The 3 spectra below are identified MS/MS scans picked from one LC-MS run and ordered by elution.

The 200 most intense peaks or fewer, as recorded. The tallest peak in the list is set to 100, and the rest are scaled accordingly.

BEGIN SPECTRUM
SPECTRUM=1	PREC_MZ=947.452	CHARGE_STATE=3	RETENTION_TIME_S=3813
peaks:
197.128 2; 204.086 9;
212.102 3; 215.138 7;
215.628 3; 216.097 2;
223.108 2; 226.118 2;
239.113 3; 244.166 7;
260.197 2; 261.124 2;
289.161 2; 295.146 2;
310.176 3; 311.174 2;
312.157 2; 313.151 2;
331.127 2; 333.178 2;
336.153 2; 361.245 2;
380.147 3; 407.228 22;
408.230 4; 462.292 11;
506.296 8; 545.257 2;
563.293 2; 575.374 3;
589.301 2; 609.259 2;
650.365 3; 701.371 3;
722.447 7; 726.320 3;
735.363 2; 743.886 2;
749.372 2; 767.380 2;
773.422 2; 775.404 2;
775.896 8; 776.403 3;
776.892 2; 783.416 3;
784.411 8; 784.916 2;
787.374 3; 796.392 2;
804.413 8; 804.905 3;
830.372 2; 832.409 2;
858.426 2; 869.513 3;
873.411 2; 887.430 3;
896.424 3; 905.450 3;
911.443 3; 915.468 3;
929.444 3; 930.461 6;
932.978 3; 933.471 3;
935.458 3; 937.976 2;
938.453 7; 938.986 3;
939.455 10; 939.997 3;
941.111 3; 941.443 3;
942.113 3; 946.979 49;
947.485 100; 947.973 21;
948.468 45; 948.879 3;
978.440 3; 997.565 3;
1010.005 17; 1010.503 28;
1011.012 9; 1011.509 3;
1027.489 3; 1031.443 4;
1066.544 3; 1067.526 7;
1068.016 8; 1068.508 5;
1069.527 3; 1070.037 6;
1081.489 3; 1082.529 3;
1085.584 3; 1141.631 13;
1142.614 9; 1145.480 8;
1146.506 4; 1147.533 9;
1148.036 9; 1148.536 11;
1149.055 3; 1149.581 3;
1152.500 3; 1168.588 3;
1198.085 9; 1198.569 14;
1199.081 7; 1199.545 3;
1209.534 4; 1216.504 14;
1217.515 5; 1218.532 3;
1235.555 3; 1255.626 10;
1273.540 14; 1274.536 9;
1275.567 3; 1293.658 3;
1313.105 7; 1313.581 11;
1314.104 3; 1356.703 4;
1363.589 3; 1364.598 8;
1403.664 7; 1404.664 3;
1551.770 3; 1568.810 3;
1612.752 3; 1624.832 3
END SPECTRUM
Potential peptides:
* HTGPGIM(diox)SM(ox)ANAGPNTNGSQFFITTIK - good, 85%
* other - speculative, 15%
Theoretical neutral mass: 2839.3269 Da
From protein: Peptidyl-prolyl cis-trans isomerase (100114083, K7IM71)
Position in protein: 92-118
Ions assigned:
y2 260.197
y3 361.245
y4 462.292
y5 575.374
y6 722.447
y7 869.513
y8 997.565
y10 1141.631
y12 1356.703
y14(2+) 784.411
y15 1624.832
y17(2+) 905.450
b2 239.113
b6 563.293
b7 726.320
b10 1031.443
b11 1145.480
b12 1216.504
b13 1273.540
y14-H2O(2+) 775.404
y14-NH3(2+) 775.896
y15-NH3(2+) 804.413
b13-CH4SO 1209.534
GPG internal 212.102
AGP internal 226.118
PNT internal 313.151
FFI internal 408.230
y14-NH3(2+)+i 776.403
y14(2+)+i 784.916
b12+i 1217.515
b13+i 1274.536

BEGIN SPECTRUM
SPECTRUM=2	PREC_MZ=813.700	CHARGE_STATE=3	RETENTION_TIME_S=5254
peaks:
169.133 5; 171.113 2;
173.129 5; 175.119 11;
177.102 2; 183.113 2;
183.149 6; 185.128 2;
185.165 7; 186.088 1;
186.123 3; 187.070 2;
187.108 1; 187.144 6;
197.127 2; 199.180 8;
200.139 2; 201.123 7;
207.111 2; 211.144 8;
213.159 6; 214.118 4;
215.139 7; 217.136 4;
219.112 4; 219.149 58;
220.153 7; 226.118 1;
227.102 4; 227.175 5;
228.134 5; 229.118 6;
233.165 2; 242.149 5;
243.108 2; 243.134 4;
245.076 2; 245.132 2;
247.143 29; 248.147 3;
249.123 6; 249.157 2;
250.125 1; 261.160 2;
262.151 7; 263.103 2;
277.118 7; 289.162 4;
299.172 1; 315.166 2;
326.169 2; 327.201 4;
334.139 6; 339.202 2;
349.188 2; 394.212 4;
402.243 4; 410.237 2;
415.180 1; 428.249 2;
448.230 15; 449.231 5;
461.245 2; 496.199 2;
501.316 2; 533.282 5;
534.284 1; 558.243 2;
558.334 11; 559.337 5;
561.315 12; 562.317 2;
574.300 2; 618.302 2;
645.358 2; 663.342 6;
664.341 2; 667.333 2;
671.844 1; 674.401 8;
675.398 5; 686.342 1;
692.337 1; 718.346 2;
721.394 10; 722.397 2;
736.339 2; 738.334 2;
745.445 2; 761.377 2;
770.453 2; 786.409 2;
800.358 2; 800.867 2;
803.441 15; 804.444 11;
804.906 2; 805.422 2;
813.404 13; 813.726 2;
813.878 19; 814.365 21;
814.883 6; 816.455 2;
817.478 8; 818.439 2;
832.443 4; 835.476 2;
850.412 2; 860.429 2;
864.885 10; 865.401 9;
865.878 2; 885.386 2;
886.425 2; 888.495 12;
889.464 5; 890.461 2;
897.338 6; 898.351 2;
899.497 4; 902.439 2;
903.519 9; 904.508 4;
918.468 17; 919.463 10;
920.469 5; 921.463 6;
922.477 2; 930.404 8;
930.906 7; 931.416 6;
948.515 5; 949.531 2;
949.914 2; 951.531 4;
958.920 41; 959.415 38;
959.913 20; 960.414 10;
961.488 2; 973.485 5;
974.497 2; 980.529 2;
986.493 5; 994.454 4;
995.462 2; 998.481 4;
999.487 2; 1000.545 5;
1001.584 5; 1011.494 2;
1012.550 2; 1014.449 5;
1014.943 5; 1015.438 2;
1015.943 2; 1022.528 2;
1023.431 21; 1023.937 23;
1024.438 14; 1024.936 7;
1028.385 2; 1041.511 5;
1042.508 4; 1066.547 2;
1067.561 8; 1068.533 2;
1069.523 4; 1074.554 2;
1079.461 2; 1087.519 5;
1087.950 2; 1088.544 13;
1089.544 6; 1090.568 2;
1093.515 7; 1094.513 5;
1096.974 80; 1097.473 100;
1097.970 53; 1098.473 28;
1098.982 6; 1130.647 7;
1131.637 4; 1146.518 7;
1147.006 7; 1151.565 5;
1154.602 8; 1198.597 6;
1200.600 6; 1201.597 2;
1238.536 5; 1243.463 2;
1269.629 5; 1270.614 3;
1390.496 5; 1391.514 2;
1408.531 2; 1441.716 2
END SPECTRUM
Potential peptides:
* FVFEGMEESGSEGLDELLWSR, carrying a sodium ion in place of a proton (+21.982 Da) at an undetermined site - good, 90%
From protein: Peptidase M20 dimerisation domain-containing protein (A0A7M7HCK2)
Position in protein: 163-183
Ions assigned:
y1 175.119
y2 262.151
y3 448.230
y4 561.315
y5 674.401
y6 803.441
y7 918.468
y15(2+) 864.885
y16(2+) 930.404
y17(2+) 958.920
y18(2+) 1023.431
y19(2+) 1096.974
y20(2+) 1146.518
b2 247.143
b3 394.212
b13 1408.531
y6-NH3 786.409
y17-H2O(2+) 949.914
a2 219.149
GL internal 171.113
EG internal 187.070
LL-CO internal 199.180
LD-CO internal 201.123
EL-CO internal 215.139
LL internal 227.175
LD internal 229.118
EL internal 243.134
DE internal 245.076
FE-CO internal 249.123
FE internal 277.118
FEG internal 334.139
GLDE internal 415.180
a2+i 220.153
b2+i 248.147
FE-CO internal+i 250.125
y3+i 449.231
y4+i 562.317
y6+i 804.444
y7+i 919.463
y7+2i 920.469
y16(2+)+i 930.906
y17(2+)+i 959.415
y17(2+)+2i 959.913
y17(2+)+3i 960.414
y18(2+)+i 1023.937
y18(2+)+2i 1024.438
y18(2+)+3i 1024.936
y19(2+)+i 1097.473
y19(2+)+2i 1097.970
y19(2+)+3i 1098.473

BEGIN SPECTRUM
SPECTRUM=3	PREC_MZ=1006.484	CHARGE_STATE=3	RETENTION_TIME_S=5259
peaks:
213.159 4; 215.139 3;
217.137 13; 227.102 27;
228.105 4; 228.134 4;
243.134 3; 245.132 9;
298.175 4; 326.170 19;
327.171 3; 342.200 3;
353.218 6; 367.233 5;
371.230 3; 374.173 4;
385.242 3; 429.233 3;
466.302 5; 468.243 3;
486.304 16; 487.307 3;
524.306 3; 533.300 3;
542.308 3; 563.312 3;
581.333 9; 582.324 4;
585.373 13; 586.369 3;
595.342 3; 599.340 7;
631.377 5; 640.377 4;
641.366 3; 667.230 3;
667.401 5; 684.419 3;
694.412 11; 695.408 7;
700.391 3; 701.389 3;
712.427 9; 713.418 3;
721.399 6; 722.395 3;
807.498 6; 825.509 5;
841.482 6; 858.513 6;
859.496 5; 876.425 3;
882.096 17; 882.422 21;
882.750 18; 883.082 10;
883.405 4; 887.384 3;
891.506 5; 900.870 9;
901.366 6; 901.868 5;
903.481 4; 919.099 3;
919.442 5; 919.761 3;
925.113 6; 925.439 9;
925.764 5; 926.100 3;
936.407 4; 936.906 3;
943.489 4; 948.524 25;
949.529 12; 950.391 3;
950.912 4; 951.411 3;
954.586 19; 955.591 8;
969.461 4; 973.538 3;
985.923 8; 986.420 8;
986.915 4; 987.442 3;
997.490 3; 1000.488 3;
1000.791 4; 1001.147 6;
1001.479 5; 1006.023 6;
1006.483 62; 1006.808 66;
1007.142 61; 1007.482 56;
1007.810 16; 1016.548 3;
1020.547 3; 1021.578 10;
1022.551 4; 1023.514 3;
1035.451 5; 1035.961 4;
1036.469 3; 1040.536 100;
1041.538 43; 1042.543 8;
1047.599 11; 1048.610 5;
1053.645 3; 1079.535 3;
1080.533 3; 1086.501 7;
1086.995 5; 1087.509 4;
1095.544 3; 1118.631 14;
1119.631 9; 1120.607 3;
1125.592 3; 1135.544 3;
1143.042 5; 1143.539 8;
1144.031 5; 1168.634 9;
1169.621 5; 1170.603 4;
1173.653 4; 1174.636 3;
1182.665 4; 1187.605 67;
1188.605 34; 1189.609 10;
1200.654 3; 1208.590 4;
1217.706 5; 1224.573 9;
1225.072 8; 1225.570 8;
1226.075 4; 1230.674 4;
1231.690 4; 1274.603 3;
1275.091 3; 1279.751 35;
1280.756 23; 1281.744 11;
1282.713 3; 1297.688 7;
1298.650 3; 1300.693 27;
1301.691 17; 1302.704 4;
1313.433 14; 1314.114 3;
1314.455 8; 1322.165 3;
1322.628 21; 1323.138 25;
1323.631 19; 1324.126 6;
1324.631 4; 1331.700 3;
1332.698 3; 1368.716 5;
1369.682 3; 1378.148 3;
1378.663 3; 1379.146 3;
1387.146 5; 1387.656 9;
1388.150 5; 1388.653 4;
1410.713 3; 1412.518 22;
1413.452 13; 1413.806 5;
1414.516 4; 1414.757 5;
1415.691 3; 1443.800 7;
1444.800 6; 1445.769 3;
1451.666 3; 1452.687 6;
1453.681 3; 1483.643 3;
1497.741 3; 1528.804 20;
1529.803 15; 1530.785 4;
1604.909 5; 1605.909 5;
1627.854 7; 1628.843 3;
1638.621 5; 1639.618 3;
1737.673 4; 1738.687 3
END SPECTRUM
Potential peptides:
* LMEPVYLC(cam)EIQC(cam)PEVAVGGIYGVLNR, carrying a potassium ion in place of a proton (+37.956 Da) at an undetermined site - good, 90%
From protein: Tr-type G domain-containing protein (A0A7M7G7I0)
Position in protein: 726-751
Ions assigned:
y6 721.399
y8 891.506
y9 948.524
y10 1047.599
y10(2+) 524.306
y11 1118.631
y12 1217.706
y14 1443.800
y19(2+) 1086.501
y20(2+) 1143.042
y21(2+) 1224.573
y23(2+) 1322.628
y23(3+) 882.096
y24(2+) 1387.146
y24(3+) 925.113
y25(2+) 1452.687
b2 245.132
b3 374.173
y18-H2O(2+) 997.490
y23-NH3(2+) 1314.114
y24-H2O(2+) 1378.148
a2 217.137
parent-H2O(3+) 1000.488
parent-NH3(3+) 1000.791
parent(3+) 1006.483
y9+i 949.529
y10+i 1048.610
y19(2+)+i 1086.995
y11+i 1119.631
y20(2+)+i 1143.539
y20(2+)+2i 1144.031
y21(2+)+i 1225.072
y21(2+)+2i 1225.570
y21(2+)+3i 1226.075
y23(2+)+i 1323.138
y23(2+)+2i 1323.631
y23(2+)+3i 1324.126
y24(2+)+i 1387.656
y24(2+)+2i 1388.150
y24(2+)+3i 1388.653
y14+i 1444.800

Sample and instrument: Sample from Nasonia vitripennis. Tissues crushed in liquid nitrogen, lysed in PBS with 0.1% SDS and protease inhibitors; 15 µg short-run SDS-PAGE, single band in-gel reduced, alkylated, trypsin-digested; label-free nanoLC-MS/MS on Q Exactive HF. Digest: trypsin. Note that the instrument was Q Exactive HF.